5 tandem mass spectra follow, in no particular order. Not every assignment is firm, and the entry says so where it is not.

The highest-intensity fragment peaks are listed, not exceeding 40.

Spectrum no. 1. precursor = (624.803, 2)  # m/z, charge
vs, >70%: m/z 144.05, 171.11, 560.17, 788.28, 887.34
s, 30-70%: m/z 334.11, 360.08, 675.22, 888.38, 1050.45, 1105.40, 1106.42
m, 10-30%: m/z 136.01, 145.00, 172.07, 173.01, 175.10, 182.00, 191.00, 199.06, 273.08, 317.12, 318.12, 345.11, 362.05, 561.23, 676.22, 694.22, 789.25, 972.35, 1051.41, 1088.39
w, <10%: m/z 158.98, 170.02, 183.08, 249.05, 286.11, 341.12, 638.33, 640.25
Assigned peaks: -
First choice: unidentified
Measured neutral mass: 1247.591 Da

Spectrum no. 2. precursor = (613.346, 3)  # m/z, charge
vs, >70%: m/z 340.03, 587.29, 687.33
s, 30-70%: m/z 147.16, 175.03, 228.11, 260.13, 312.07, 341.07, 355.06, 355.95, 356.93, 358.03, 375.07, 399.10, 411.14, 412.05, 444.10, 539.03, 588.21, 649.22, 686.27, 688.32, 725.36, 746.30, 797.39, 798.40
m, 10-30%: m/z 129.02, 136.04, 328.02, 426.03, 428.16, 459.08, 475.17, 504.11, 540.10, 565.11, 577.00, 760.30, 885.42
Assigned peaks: -
First choice: no confident match
Measured neutral mass: 1837.016 Da

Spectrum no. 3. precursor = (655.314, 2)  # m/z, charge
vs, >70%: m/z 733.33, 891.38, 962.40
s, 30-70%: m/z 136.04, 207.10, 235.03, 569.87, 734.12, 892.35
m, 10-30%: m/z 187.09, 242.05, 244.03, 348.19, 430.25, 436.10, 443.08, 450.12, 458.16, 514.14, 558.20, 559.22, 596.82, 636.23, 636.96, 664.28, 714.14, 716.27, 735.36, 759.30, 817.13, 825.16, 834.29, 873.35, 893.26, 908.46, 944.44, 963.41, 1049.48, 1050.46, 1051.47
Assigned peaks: -
First choice: not identified
Measured neutral mass: 1308.613 Da

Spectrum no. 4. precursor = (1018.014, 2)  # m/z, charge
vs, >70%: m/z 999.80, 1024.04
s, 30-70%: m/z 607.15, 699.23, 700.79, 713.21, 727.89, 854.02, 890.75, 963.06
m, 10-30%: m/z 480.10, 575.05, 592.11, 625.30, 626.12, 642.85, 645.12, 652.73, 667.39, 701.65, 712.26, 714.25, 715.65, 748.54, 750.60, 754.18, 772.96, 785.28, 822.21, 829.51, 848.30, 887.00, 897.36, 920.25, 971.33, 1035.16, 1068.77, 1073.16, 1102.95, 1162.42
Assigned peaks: -
First choice: not identified
Measured neutral mass: 2034.013 Da

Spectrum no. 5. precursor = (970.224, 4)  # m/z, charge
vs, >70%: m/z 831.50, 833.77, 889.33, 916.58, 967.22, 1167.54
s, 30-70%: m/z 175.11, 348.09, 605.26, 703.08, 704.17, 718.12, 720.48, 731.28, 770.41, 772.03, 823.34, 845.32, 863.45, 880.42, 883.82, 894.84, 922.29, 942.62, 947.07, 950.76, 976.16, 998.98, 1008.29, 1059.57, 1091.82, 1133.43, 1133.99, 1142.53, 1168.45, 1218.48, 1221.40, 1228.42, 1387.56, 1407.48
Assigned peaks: -
First choice: unidentified
Measured neutral mass: 3876.867 Da

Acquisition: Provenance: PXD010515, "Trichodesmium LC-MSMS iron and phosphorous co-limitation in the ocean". This sample is of Trichodesmium erythraeum IMS101 origin. Conditions of this sample: strain: IMS101. Proteins were subjected to digestion with trypsin. Acquired on Orbitrap Fusion. The fragment scans are low resolution (about ±0.5 m/z).